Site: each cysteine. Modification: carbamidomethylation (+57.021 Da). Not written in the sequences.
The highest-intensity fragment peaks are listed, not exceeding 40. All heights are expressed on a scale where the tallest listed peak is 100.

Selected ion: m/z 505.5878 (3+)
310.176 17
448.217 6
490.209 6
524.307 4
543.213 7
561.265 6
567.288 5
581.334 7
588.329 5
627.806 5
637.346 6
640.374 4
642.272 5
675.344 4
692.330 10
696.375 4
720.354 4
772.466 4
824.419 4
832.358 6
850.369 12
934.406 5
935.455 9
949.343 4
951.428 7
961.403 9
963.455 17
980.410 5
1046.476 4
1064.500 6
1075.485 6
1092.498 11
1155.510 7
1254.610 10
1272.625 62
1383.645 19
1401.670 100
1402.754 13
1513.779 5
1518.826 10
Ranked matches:
* IEYREENGTIYK, high, 98%
Mods: none
Calculated mass: 1513.7413 Da
Share of listed intensity explained: 61%
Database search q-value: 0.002
Precursor neutral mass: 1513.742 Da
Residues the ladder does not order: Y3-E5, E6-N7, Y11-K12
Labelled peaks: 310.18 y2 | 524.31 y4 | 581.33 y5 | 627.81 y10-18(2+) | 692.33 y11-18(2+) | 824.42 y7 | 935.46 y8-18 | 1064.50 a9 | 1075.49 b9-17 | 1092.50 b9 | 1254.61 y10-18 | 1272.63 y10 | 1383.65 y11-18 | 1401.67 y11

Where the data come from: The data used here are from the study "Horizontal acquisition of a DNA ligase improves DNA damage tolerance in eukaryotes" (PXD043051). The sample derives from Adineta vaga. Sample details: material: whole animal soluble protein extract. Digestion: trypsin. Acquisition was done on timsTOF Pro.